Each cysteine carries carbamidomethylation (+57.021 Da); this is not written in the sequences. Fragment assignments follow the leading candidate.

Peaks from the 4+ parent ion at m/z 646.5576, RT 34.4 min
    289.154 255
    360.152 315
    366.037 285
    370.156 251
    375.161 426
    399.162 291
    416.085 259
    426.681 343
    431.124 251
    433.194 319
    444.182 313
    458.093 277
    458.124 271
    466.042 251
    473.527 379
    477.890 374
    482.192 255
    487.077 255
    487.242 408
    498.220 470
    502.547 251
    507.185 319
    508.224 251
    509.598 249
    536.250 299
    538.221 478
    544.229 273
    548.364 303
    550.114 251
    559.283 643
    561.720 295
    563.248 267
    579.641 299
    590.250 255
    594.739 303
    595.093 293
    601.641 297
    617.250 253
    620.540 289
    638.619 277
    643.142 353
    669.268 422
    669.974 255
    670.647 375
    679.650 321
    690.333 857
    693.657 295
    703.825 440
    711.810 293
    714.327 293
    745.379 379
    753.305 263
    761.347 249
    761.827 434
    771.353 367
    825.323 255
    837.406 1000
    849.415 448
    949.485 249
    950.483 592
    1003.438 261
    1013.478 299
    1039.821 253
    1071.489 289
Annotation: 690.333 is y6; 837.406 is y7; 950.483 is y8; 487.242 is y12^3; 849.415 is y14^2; 559.283 is b5; 693.657 is b18^3
Assignment: AIMKDPDDHTVCHLLFANQTEK
P(correct): 90%
Not ruled out: none found
Elemental formula: C111H175N31O36S2
Cleavages seen: 7 of 21
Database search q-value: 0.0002
Neutral mass: 2582.201 Da
Stretches of unproven order: A1-D5, P6-D8, H9-T10, V11-L14, A17-N18, Q19-K22

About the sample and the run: Sample details: organism: Macaca fascicularis; material: sperm. Protease for the digest: trypsin. Source instrument: timsTOF Pro.